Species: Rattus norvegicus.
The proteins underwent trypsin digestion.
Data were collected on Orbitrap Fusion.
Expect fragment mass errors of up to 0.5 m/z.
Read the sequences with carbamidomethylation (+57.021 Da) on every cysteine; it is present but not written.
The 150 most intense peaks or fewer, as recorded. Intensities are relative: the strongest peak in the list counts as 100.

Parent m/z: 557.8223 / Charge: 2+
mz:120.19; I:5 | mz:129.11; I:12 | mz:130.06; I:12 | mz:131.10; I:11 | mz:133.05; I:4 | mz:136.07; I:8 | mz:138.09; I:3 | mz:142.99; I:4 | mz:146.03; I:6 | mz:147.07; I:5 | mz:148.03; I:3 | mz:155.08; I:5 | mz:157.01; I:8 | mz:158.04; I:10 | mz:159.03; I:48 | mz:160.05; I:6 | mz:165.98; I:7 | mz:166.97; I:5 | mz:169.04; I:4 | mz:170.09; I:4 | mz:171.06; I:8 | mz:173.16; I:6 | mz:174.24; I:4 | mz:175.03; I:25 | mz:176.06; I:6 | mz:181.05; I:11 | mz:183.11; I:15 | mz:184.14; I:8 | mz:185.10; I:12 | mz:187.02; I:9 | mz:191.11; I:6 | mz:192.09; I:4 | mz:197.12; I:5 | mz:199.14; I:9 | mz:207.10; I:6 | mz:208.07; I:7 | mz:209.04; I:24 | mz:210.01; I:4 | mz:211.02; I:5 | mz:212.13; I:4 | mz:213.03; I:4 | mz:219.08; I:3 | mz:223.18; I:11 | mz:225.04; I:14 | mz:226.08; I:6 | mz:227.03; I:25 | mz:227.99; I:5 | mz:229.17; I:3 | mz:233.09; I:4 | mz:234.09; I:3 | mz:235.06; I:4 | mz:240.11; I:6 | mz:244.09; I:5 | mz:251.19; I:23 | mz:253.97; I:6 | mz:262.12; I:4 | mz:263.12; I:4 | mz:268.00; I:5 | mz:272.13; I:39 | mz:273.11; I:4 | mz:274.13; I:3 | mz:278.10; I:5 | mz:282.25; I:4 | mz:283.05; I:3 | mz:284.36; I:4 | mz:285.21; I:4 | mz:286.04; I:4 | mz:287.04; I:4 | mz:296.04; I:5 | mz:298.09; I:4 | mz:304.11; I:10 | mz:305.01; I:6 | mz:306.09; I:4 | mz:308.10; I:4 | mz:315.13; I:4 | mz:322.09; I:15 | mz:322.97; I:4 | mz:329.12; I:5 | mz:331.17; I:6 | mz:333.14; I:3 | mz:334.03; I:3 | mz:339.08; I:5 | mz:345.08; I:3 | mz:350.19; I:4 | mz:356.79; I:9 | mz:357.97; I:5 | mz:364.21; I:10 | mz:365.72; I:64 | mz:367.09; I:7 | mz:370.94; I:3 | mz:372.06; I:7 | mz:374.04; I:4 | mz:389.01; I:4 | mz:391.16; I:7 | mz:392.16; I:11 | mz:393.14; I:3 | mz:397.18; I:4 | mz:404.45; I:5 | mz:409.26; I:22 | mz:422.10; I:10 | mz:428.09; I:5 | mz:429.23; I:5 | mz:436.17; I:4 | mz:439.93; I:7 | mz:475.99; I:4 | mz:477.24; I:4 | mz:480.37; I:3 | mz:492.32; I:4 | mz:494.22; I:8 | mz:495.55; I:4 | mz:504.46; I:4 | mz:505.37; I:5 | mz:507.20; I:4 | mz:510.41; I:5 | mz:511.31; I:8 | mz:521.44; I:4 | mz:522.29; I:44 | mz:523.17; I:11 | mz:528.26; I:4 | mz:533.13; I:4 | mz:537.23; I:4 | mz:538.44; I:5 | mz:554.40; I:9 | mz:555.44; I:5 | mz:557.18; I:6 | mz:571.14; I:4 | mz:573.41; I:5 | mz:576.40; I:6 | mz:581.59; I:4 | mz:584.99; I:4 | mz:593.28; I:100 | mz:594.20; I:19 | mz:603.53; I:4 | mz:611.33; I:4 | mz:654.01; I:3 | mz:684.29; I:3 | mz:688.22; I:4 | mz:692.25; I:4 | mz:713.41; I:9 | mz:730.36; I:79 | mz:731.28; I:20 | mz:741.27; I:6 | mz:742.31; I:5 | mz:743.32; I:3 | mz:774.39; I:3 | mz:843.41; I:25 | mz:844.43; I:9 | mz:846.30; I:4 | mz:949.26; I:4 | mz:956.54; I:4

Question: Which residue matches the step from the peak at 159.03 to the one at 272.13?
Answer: Between the peaks lies a gap of 113.10, matching leucine or isoleucine (L/I), for which the residue mass is 113.08.

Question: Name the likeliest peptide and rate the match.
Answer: {"TGLLHALSFR": "99%"}

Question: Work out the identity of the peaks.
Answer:
175.03,y1
322.09,y2
409.26,y3
593.28,y5
730.36,y6
365.72,y6(2+)
843.41,y7
956.54,y8
159.03,b2
272.13,b3
158.04,y1-NH3
304.11,y2-H2O
392.16,y3-NH3
356.79,y6-H2O(2+)
244.09,a3
522.29,y4 or b5
393.14,y3-NH3 iso1
594.20,y5 iso1
731.28,y6 iso1
844.43,y7 iso1